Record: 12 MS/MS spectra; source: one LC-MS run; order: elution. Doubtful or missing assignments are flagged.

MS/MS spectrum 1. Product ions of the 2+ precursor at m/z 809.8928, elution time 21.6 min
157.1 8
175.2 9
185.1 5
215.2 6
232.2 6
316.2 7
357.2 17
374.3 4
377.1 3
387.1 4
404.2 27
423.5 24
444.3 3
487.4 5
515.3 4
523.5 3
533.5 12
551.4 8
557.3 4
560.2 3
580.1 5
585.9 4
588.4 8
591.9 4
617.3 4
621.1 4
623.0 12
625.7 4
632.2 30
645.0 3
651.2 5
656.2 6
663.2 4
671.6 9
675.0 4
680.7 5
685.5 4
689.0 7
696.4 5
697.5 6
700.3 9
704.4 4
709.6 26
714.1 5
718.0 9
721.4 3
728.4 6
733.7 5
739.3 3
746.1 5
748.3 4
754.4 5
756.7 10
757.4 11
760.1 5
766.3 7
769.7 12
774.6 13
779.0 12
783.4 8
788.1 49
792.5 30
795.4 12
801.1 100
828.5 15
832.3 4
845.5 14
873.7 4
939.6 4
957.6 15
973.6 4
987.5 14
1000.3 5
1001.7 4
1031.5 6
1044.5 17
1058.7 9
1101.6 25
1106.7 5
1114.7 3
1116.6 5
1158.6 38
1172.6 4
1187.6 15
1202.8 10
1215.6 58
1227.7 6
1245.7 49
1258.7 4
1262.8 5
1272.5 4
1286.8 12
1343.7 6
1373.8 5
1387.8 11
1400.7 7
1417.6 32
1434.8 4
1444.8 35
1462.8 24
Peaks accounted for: nothing assigned
Top hit: unassigned

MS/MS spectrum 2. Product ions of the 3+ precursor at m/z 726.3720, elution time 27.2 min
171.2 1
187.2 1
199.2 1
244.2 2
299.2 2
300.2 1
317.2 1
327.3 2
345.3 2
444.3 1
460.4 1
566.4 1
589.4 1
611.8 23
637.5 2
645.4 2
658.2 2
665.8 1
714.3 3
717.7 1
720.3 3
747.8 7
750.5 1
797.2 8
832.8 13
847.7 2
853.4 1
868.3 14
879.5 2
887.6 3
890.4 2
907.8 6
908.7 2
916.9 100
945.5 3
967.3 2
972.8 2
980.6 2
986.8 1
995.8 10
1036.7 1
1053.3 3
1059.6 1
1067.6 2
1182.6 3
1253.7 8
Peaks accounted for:
887.6  y(8)
1059.6  y(10) +GD
747.8  y(13)++ +YDR
797.2  y(14)++ +V
832.8  y(15)++ +A
868.3  y(16)++ +A
916.9  y(17)++ +P
611.8  y(17)+++
995.8  y(19)++ +GT
1053.3  y(20)++ +D
345.3  b(4)
720.3  prec-H2O+++
Top hit: ADGTPAAVYDRGDLGKEAITR isolated at M+1 (high, 99%)

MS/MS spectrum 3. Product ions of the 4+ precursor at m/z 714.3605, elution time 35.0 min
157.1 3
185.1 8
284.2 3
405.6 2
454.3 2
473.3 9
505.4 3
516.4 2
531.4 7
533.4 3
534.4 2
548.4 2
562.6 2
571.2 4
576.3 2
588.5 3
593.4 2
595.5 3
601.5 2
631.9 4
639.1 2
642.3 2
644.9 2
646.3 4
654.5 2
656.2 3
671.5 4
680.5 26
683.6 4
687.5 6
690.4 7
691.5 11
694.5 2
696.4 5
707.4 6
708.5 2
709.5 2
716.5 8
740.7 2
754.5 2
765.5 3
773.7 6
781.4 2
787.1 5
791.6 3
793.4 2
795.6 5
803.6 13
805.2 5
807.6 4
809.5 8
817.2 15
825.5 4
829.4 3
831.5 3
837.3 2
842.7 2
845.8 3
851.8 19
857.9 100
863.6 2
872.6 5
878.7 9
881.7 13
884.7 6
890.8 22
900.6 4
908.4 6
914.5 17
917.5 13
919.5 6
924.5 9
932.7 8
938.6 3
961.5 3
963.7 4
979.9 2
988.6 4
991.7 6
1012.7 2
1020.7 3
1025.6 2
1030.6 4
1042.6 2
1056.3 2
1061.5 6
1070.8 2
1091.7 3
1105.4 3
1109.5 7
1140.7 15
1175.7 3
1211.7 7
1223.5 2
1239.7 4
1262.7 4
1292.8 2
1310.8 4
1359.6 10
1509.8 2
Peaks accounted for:
531.4  y(4)
646.3  y(5) +D
809.5  y(6) +Y
924.5  y(7) +D
1061.5  y(8) +H
1175.7  y(9) +N
1262.7  y(10) +S
1359.6  y(11) +P
680.5  y(11)++
817.2  y(14)++ +SDA
881.7  y(15)++ +E
988.6  y(17)++ +LT
857.9  y(22)+++
890.8  y(23)+++ +V
914.5  y(24)+++ +A
185.1  b(2) +LA
284.2  b(3) +V
765.5  b(7)
878.7  b(8) +L
991.7  b(9) +L
791.6  y(6)-H2O
851.8  y(22)-H2O+++ or y(22)-NH3+++
Top hit: LAVPDRLLLTESDAPSNHDYDAVWR isolated at M+1 (high, 99%)

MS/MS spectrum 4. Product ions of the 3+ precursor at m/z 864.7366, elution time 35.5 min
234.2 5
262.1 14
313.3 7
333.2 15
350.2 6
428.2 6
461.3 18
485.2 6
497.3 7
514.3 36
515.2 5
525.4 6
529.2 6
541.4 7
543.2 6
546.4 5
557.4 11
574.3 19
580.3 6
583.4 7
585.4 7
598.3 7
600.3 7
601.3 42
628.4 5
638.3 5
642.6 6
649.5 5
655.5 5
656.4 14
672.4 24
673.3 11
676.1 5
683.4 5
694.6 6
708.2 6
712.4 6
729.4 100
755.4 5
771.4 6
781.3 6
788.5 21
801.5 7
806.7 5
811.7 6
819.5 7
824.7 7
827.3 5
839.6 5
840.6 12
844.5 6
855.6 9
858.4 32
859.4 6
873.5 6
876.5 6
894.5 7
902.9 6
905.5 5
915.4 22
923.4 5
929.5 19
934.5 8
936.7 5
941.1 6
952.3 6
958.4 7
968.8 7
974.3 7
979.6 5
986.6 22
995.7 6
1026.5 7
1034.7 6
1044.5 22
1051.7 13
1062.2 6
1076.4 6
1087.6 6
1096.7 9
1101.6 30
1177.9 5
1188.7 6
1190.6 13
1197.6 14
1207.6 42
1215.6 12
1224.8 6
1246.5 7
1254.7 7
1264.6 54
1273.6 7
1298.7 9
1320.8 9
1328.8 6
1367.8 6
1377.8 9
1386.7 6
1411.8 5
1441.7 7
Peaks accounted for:
514.3  y(5)
601.3  y(6) +S
672.4  y(7) +A
729.4  y(8) +G
858.4  y(9) +E
929.5  y(10) +A
1044.5  y(11) +D
1207.6  y(12) +Y
1320.8  y(13) +I
902.9  y(17)++
262.1  b(2) +NF
333.2  b(3) +A
461.3  b(4) +Q
574.3  b(5) +L
788.5  b(7) +VD
497.3  y(5)-NH3
583.4  y(6)-H2O
712.4  y(8)-NH3
1026.5  y(11)-H2O
1190.6  y(12)-NH3
557.4  b(5)-NH3
656.4  b(6)-NH3
771.4  b(7)-NH3
234.2  a(2)
515.2  y(5) 13C
859.4  y(9) 13C
Top hit: NFAQLVDPD(cam)NTIYDAEGASPNGAR (medium, 65%); or NFAQLVDPDNTIYD(cam)AEGASPNGAR (very low, 5%)
Same sequence; the site is what is uncertain.

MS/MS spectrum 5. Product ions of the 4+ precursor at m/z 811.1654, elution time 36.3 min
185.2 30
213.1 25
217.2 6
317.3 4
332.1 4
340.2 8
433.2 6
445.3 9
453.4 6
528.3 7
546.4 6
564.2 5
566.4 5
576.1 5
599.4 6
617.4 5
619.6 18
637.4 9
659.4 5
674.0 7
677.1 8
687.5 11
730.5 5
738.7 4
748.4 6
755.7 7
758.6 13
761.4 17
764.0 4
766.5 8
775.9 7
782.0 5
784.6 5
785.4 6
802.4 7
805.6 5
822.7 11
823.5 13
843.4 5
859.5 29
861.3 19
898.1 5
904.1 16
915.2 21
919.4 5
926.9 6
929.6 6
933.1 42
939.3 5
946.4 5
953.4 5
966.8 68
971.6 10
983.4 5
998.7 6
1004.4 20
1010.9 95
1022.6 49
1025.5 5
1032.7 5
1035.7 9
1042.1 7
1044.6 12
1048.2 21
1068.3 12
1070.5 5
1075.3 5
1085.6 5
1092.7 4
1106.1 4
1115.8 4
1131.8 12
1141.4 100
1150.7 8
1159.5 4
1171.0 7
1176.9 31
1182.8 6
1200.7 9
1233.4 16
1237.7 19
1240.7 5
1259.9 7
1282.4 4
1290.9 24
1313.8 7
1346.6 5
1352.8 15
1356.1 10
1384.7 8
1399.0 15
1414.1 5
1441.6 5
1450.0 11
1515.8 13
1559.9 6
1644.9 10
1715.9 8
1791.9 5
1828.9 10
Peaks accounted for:
317.3  y(3) +VAK
687.5  y(6) +EIQ
802.4  y(7) +D
859.5  y(8) +G
1022.6  y(9) +Y
1150.7  y(10) +K
1237.7  y(11) +S
619.6  y(11)++
1352.8  y(12) +D
677.1  y(12)++
1515.8  y(13) +Y
758.6  y(13)++
1644.9  y(14) +E
1715.9  y(15) +A
1828.9  y(16) +L
915.2  y(16)++
971.6  y(17)++ +I
1035.7  y(18)++ +K
1092.7  y(19)++ +N
1141.4  y(20)++ +P
761.4  y(20)+++
1176.9  y(21)++ +A
1233.4  y(22)++ +L
1290.9  y(23)++ +D
904.1  y(24)+++ +E
966.8  y(26)+++ +TS
1048.2  y(28)+++ +LM
213.1  b(2) +VL
1182.8  b(21)-H2O++
185.2  a(2)
748.4  a(7)
445.3  y(4) or b(4)
822.7  y(22)+++ or y(14)++
933.1  y(25)+++ or b(25)+++
1399.0  y(25)++ or b(25)++
Top hit: VLMTSEDLAPNKILAEYDSKYGDEIQVAK isolated at M+1 (high, 98%)

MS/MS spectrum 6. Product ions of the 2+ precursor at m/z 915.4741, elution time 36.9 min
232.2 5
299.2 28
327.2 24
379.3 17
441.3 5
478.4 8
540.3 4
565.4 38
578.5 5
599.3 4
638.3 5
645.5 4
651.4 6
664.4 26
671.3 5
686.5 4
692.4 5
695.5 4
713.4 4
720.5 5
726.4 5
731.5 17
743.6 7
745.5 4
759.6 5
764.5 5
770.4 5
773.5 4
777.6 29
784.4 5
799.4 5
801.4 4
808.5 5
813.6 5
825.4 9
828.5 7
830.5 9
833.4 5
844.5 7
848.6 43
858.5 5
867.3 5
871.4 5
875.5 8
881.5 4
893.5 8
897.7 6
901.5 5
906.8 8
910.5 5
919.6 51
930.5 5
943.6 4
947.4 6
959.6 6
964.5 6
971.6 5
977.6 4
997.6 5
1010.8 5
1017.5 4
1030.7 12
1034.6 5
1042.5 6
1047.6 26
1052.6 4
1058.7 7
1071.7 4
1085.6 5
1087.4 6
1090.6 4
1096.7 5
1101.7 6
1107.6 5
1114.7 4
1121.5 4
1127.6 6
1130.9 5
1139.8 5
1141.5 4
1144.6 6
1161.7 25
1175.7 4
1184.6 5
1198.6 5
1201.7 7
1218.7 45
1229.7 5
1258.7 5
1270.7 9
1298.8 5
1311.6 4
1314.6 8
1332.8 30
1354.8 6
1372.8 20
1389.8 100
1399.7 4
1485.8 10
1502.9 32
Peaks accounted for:
232.2  y(2) +GR
379.3  y(3) +F
478.4  y(4) +V
565.4  y(5) +S
664.4  y(6) +V
777.6  y(7) +L
848.6  y(8) +A
919.6  y(9) +A
1047.6  y(10) +Q
1161.7  y(11) +N
1218.7  y(12) +G
1332.8  y(13) +N
1389.8  y(14) +G
1502.9  y(15) +I
327.2  b(2) +YY
910.5  b(8)
1052.6  b(10) +AA
759.6  y(7)-H2O
830.5  y(8)-H2O
901.5  y(9)-H2O
1030.7  y(10)-NH3
1144.6  y(11)-NH3
1201.7  y(12)-NH3
1372.8  y(14)-NH3
1485.8  y(15)-NH3
651.4  b(6)-NH3
893.5  b(8)-NH3
964.5  b(9)-NH3
299.2  a(2)
Top hit: YYIGNGNQAALVSVFGR isolated at M+1 (high, 99%)

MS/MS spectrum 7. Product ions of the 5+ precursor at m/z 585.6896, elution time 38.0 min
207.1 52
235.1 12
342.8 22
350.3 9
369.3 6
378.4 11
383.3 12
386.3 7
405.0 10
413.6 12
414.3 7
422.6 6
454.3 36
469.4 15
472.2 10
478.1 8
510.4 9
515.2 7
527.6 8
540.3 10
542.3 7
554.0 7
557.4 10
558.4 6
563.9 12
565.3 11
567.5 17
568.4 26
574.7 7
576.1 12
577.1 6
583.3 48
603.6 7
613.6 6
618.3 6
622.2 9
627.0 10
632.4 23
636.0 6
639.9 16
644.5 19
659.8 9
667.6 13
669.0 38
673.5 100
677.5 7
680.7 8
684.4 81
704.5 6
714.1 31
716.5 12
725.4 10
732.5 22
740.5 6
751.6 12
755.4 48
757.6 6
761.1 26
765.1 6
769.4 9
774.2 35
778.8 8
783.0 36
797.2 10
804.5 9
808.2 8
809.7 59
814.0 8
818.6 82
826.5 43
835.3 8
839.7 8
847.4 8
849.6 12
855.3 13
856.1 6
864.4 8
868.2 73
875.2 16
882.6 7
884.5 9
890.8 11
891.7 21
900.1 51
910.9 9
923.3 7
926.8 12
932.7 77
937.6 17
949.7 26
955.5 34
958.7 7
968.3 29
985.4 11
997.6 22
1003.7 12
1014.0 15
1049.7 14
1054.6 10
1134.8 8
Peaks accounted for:
383.3  y(3) +HAR
454.3  y(4) +A
583.3  y(5) +E
684.4  y(6) +T
342.8  y(6)++
755.4  y(7) +A
378.4  y(7)++
826.5  y(8) +A
955.5  y(9) +E
1054.6  y(10) +V
714.1  y(14)++
1003.7  y(19)++
235.1  b(2) +AY
350.3  b(3) +D
849.6  b(15)++
900.1  b(16)++ +T
1049.7  b(19)++ +AVE
740.5  b(13)-H2O++
207.1  a(2)
565.3  y(5)-H2O or y(16)+++
Top hit: AYDAIVEREALHEAETAVEAATEAHAR isolated at M+1 (high, 99%)

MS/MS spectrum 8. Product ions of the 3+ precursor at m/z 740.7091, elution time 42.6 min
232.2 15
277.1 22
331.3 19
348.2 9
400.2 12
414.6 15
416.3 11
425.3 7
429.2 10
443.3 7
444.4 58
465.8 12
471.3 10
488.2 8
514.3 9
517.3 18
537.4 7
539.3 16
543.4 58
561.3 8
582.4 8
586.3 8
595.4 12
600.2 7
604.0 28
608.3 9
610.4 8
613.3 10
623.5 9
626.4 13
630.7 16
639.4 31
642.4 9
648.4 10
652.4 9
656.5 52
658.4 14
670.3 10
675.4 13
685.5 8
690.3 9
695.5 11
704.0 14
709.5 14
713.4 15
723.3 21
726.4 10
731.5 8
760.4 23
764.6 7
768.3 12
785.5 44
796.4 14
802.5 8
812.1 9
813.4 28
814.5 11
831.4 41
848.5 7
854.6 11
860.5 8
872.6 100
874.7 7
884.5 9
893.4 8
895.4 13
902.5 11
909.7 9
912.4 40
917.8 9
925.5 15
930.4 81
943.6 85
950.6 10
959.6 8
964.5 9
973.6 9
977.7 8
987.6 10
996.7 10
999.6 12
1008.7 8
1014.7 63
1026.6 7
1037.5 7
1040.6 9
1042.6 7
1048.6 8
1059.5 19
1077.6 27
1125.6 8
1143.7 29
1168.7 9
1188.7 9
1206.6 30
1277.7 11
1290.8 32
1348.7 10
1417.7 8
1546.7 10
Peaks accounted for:
232.2  y(2) +GR
331.3  y(3) +V
444.4  y(4) +I
543.4  y(5) +V
656.5  y(6) +L
785.5  y(7) +E
872.6  y(8) +S
943.6  y(9) +A
1014.7  y(10) +A
1143.7  y(11) +E
1290.8  y(12) +F
695.5  y(13)++ +V
517.3  b(5)
760.4  b(7) +NE
831.4  b(8) +A
930.4  b(9) +V
1077.6  b(10) +F
539.3  b(10)++
1206.6  b(11) +E
604.0  b(11)++
1277.7  b(12) +A
639.4  b(12)++
1348.7  b(13) +A
854.6  y(8)-H2O
400.2  b(4)-H2O
613.3  b(6)-H2O
813.4  b(8)-H2O
912.4  b(9)-H2O
1059.5  b(10)-H2O
1417.7  b(14)-H2O
709.5  b(14)-H2O++
1546.7  b(15)-H2O
814.5  b(8)-H2O 13C
Top hit: SGTD(cam)VNEAVFEAASELVIVGR (low, 50%); or (cam)-SGTDVNEAVFEAASELVIVGR (very low, 20%)
Same sequence; the site is what is uncertain.

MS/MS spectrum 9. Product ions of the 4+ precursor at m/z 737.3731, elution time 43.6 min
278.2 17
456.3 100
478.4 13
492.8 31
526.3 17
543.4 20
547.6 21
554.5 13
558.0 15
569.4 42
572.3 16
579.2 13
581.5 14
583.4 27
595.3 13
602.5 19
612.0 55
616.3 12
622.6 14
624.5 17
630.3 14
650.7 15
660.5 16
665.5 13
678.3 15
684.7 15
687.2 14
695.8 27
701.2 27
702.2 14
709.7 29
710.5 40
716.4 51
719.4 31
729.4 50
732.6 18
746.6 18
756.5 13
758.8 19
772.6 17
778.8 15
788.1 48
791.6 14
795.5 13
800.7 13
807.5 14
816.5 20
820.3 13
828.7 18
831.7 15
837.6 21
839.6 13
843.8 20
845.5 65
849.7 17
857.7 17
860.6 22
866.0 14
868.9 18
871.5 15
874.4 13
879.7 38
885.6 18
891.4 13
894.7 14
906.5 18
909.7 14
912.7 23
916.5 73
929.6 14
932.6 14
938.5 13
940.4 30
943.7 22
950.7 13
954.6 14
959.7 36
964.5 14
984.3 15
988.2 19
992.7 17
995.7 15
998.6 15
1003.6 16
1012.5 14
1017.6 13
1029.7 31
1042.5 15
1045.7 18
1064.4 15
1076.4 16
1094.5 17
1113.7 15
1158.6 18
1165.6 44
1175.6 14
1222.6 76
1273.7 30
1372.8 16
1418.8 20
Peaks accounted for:
456.3  y(4)
569.4  y(5) +L
716.4  y(6) +F
845.5  y(7) +E
916.5  y(8) +A
1029.7  y(9) +L
1158.6  y(10) +E
1273.7  y(11) +D
1372.8  y(12) +V
940.4  b(10)
1094.5  b(12) +PG
1165.6  b(13) +A
583.4  b(13)++
1222.6  b(14) +G
612.0  b(14)++
660.5  b(15)++ +P
1418.8  b(16) +V
788.1  b(18)++ +GV
837.6  b(19)++ +V
959.7  b(21)++ +DE
729.4  b(17)-H2O++
Top hit: TFATPH(cam)GGGGPGAGPVGVVDELAEFLPSPR (low, 50%); or (cam)-TFATPHGGGGPGAGPVGVVDELAEFLPSPR (very low, 10%)
Same sequence; the site is what is uncertain.

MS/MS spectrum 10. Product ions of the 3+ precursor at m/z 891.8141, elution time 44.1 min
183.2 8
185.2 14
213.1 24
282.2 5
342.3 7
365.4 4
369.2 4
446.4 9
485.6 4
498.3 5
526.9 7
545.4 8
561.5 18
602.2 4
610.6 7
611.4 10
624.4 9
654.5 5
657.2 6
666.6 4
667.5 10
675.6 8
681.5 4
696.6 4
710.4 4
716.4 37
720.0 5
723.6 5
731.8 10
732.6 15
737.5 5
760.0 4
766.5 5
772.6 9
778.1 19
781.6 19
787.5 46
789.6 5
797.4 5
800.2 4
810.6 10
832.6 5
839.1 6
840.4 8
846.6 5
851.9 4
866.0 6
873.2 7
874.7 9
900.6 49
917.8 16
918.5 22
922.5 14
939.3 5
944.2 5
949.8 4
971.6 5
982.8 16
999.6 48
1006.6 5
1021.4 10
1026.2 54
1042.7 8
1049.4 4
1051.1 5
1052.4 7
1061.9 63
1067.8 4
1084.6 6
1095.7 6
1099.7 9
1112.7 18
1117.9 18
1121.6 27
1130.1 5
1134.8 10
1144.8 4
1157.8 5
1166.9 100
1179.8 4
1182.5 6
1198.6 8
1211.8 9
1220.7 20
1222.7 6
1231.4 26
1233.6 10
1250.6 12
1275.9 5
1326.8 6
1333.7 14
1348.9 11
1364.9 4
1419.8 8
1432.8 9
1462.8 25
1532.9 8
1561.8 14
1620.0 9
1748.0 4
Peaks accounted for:
446.4  y(4)
545.4  y(5) +V
716.4  y(7) +GN
787.5  y(8) +A
900.6  y(9) +L
999.6  y(10) +V
1112.7  y(11) +I
1211.8  y(12) +V
1348.9  y(13) +D(na)
1419.8  y(14) +A
1532.9  y(15) +I
1620.0  y(16) +S
810.6  y(16)++
1748.0  y(18) +GA
874.7  y(18)++
918.5  y(19)++ +S
982.8  y(20)++ +E
1026.2  y(21)++ +S
1061.9  y(22)++ +A
1166.9  y(24)++ +PI
1231.4  y(25)++ +E
213.1  b(2) +VL
342.3  b(3) +E
1462.8  b(15)
731.8  b(15)++
1561.8  b(16) +V
781.6  b(16)++
944.2  b(19)++ +IVL
1095.7  y(11)-NH3
1157.8  y(24)-H2O++
654.5  b(14)-H2O++
772.6  b(16)-H2O++
185.2  a(2)
Top hit: VLEPIASESGASIADVIVLAGNVGIEK, carrying a sodium ion in place of a proton (+21.982 Da) at an undetermined site (fairly high, 90%)

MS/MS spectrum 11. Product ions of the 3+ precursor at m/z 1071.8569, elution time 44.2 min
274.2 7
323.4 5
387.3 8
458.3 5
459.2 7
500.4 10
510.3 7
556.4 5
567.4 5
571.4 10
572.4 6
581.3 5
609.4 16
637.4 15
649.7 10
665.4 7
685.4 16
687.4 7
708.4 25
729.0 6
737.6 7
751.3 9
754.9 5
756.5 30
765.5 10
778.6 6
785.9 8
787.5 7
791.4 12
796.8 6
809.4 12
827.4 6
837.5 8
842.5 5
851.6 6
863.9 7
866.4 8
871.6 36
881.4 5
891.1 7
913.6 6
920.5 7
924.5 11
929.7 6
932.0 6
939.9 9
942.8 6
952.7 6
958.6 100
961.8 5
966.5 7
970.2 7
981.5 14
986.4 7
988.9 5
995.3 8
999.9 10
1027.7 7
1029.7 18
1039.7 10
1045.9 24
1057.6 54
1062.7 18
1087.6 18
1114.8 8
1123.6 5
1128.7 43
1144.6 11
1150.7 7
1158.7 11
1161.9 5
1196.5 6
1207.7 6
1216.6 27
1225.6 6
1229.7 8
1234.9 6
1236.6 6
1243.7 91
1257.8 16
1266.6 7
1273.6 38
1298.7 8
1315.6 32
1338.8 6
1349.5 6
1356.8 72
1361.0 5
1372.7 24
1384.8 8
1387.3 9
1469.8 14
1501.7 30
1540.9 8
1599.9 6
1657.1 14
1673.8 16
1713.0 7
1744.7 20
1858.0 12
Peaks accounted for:
274.2  y(2) +VR
387.3  y(3) +I
500.4  y(4) +L
571.4  y(5) +A
685.4  y(6) +N
756.5  y(7) +A
871.6  y(8) +D
958.6  y(9) +S
1057.6  y(10) +V
1128.7  y(11) +A
1243.7  y(12) +D
1356.8  y(13) +L
1469.8  y(14) +L
1540.9  y(15) +A
1713.0  y(17) +GD
510.3  b(5)
609.4  b(6) +V
708.4  b(7) +V
809.4  b(8) +T
981.5  b(9) +D(cam)
1144.6  b(10) +Y
1273.6  b(11) +E
637.4  b(11)++
1372.7  b(12) +V
1501.7  b(13) +E
751.3  b(13)++
1673.8  b(15) +GD
837.5  b(15)++
1744.7  b(16) +A
1858.0  b(17) +L
929.7  b(17)++
1229.7  b(23)++
1039.7  y(10)-H2O
1225.6  y(12)-H2O
1338.8  y(13)-H2O
791.4  b(8)-H2O
920.5  b(17)-H2O++
581.3  a(6)
Top hit: DAGHEVVTD(cam)YEVEGDALLDAVSDANALIVR (low, 40%); or DAGHEVVTDYE(cam)VEGDALLDAVSDANALIVR (very low, 20%); or DAGHEVVTDYEVE(cam)GDALLDAVSDANALIVR (very low, 5%); or DAGHEVVTDYEVEGD(cam)ALLDAVSDANALIVR (very low, 5%)
Same sequence; the site is what is uncertain.

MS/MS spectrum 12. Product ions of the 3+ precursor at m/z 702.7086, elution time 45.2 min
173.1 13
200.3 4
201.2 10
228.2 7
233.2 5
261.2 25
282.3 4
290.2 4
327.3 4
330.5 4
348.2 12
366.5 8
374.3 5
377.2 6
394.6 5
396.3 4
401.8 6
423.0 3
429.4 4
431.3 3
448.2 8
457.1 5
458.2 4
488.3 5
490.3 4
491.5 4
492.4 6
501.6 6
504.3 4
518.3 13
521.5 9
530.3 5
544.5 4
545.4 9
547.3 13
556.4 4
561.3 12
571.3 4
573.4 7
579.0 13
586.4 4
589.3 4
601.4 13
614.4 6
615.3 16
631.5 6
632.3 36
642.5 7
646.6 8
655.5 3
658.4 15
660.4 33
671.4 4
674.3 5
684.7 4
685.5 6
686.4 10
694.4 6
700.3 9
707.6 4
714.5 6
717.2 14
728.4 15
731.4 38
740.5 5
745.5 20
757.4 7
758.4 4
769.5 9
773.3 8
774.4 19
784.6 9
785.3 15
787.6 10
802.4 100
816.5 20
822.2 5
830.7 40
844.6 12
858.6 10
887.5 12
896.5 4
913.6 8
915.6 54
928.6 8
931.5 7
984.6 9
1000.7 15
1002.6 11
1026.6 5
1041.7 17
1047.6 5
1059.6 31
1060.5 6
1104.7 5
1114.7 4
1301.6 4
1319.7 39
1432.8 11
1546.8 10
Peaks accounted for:
261.2  y(2) +LE
348.2  y(3) +S
674.3  y(6) +NLV
787.6  y(7) +L
1047.6  y(9) +PY
1104.7  y(10) +G
547.3  b(5)
731.4  b(7) +IA
802.4  b(8) +A
915.6  b(9) +I
1002.6  b(10) +S
1059.6  b(11) +G
579.0  b(12)++ +P
1319.7  b(13) +Y
1432.8  b(14) +L
717.2  b(14)++
1546.8  b(15) +N
830.7  b(16)++ +L
769.5  y(7)-H2O
714.5  b(7)-NH3
785.3  b(8)-NH3
984.6  b(10)-H2O
1041.7  b(11)-H2O
521.5  b(11)-H2O++
660.4  b(6) or b(13)++
1060.5  b(11) 13C
Top hit: VN(deam)GFQIAAISGPYLNLVSLE (fairly high, 90%)

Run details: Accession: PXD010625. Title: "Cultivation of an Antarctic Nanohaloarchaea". Sample conditions: run type: fraction series; organism: Candidatus Nanohaloarchaeum antarcticus with Halorubrum lacusprofundi (enrichment co-culture); material: cells (whole cell protein extract); extract: SDS-PAGE gel slice, in-gel trypsin digest; fraction: gel slice 52-95 kDa. Proteins were subjected to digestion with trypsin. Mass spectrometer used: Orbitrap Fusion Lumos. Fragment masses are of low resolution, good to about 0.5 m/z.